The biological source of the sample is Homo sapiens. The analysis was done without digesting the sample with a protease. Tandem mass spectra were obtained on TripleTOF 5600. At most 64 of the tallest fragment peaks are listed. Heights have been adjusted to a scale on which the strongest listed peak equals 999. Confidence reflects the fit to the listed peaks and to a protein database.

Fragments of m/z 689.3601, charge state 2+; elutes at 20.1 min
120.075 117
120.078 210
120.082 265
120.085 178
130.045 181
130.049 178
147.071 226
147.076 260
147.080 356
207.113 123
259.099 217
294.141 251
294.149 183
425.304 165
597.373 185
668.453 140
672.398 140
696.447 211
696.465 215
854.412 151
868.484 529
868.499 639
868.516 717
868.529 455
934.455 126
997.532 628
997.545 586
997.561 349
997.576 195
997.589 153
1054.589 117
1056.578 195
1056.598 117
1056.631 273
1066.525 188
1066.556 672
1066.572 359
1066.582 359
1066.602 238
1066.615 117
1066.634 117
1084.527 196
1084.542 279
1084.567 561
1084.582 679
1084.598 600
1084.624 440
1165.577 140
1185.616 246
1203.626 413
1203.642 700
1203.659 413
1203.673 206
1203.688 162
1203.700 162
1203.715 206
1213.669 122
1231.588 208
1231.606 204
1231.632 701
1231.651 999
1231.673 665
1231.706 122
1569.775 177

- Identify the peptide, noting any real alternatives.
  #1 LVIRDVGDESFQ | near certain

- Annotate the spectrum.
  - 120.08: imm. F
- 130.05: y1-NH3
- 147.08: y1
- 294.14: y2
- 597.37: b5
- 668.45: a6
- 696.45: b6
- 868.48: b8
- 997.53: b9
- 1056.58: a10
- 1066.56: b10-H2O
- 1084.57: b10
- 1203.64: a11
- 1231.63: b11

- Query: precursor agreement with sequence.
  Theoretical m/z = 689.3541, thus error = +8.7 ppm.

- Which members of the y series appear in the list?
  y1 and y2.